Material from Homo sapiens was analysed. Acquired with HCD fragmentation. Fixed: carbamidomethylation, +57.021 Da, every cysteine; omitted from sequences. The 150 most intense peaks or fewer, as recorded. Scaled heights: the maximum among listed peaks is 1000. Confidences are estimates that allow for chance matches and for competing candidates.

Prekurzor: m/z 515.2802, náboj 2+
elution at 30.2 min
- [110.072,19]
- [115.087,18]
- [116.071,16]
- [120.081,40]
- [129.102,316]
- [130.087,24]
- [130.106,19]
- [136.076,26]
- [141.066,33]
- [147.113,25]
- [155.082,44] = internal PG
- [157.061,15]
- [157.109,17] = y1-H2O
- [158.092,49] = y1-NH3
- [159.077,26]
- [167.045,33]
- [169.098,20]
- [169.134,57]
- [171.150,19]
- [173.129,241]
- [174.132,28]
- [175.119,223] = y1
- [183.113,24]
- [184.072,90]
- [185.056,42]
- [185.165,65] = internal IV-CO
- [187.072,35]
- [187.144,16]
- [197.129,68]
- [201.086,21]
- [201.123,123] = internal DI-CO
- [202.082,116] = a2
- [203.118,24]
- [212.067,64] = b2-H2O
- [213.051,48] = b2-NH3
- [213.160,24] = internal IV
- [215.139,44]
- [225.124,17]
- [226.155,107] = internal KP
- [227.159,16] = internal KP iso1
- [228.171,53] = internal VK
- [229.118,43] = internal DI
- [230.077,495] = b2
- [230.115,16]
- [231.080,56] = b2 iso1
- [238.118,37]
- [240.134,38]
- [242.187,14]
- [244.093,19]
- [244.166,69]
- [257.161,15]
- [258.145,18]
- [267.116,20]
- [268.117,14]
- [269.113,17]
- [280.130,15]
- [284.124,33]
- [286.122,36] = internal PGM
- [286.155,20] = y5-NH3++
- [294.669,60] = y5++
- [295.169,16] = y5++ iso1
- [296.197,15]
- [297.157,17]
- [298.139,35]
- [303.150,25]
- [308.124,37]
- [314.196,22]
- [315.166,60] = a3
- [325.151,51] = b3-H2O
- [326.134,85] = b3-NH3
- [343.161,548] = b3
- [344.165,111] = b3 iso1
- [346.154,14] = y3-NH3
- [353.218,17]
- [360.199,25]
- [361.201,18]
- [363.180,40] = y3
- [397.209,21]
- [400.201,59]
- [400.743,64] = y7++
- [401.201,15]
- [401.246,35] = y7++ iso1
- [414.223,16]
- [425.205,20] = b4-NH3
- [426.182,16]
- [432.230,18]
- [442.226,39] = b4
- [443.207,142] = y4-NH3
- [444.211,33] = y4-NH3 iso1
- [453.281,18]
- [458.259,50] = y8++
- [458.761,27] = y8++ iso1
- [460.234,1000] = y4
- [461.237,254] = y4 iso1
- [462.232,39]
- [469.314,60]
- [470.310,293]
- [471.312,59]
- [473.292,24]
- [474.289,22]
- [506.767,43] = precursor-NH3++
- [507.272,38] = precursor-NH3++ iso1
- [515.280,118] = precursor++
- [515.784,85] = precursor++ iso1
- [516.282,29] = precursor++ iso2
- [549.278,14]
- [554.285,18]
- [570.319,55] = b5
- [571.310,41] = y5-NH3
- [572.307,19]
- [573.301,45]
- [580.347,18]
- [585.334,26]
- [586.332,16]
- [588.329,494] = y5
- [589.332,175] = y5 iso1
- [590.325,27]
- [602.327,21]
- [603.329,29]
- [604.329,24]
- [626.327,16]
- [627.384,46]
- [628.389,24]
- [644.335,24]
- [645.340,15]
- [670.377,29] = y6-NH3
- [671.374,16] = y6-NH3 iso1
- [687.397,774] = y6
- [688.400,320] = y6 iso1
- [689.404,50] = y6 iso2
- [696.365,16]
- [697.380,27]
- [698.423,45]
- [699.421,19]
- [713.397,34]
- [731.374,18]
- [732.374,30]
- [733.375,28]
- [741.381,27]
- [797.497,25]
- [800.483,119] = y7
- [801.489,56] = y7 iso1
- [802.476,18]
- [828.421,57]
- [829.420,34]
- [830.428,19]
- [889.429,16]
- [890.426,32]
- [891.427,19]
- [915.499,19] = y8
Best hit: NDIVKPGMR
Confidence in the match: high, 99%
PTMs: none
Calculated mass: 1028.5437 Da
Error: +2.1 ppm
Intensity explained: 66%
Backbone bonds with an ion: 7 of 8
Protein match: DnaJ homolog subfamily B member 4 (DNAJB4, Q9UDY4)
Location: 282-290
Precursor neutral mass: 1028.546 Da